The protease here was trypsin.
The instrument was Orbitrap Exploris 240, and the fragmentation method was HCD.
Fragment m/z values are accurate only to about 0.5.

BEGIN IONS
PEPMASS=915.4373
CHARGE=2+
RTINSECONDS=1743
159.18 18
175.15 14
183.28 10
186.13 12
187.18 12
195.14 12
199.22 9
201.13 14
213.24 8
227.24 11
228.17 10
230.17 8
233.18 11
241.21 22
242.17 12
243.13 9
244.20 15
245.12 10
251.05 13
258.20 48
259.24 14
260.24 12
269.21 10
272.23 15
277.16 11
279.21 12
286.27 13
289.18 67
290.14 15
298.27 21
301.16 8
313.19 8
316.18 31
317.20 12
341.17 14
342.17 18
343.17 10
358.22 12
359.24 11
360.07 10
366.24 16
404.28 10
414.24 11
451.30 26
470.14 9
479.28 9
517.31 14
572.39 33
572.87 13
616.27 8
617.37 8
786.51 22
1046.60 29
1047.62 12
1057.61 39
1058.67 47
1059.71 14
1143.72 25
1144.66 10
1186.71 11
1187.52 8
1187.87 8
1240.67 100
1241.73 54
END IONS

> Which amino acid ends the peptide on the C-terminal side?
Arginine, written R.

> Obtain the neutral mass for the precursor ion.
Evaluating 2 × (m/z − 1.00728) gives 1828.860 Da.

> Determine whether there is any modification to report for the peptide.
No modifications to list.

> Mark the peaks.
  175.15 y1
  258.20 a2
  272.23 y2-NH3
  286.27 b2
  289.18 y2
  404.28 y3
  414.24 b3
  517.31 y4
  1057.61 y10
  1186.71 y11
  1187.52 y11 M+1

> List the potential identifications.
1. WVQDDEPSGSIVLDNR, firm

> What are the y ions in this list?
y1, y2, y3, y4, y10 and y11.

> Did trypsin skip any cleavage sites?
Missed sites: 0.